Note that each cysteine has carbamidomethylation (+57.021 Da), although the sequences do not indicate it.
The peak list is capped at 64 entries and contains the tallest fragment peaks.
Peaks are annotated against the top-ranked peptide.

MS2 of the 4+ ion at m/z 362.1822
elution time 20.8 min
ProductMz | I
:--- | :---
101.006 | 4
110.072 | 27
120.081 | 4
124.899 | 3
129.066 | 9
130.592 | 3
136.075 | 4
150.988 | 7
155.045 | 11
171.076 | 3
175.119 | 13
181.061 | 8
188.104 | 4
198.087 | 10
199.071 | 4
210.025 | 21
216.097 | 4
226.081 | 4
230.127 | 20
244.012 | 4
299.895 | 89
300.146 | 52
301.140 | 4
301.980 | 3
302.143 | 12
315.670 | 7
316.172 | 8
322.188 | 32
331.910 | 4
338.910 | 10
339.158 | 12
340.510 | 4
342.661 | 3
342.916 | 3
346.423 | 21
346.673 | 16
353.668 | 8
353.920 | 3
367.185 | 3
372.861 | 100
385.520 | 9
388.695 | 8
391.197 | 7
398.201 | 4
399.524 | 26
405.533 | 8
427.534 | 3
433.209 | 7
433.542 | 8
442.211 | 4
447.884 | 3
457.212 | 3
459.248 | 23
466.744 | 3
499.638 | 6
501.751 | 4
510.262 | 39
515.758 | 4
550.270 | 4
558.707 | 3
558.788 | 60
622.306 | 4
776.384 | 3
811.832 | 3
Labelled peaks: 175.119 is y1; 322.188 is y2; 459.248 is y3; 230.127 is y3 2+; 622.306 is y4; 776.384 is y6; 388.695 is y6 2+; 466.744 is y7 2+; 510.262 is y8 2+; 340.510 is y8 3+; 558.788 is y9 2+; 372.861 is y9 3+; 216.097 is b2; 501.751 is y8-NH3 2+; 550.270 is y9-NH3 2+; 198.087 is b2-H2O; 199.071 is b2-NH3; 188.104 is a2; 302.143 is a3; 110.072 is immonium H; 120.081 is immonium F; 136.075 is immonium Y
Putative peptide: NTNPSRGPYHFR
Confidence: confident, 99%
Modified residues: none
Calculated monoisotopic mass: 1444.6960 Da
Mass error: +2.6 ppm
Matched intensity: 48%
Backbone bonds with an ion: 9 of 11
Protein match: Large ribosomal subunit protein uL13 (RPL13A, P40429)
Precursor neutral mass: 1444.700 Da
Order taken from the database: N1-T2, G7-P8

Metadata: This one is from Homo sapiens. Experimental condition: strain: HUVEC; material: endothelial cell lysate immunoprecipitate; genotype: p130Cas 15F mutant overexpression; treatment: untreated; time: 0 min; extract: p130Cas IP; method: nanoLC-MS/MS Q Exactive, label-free DDA. Fragmentation method: HCD.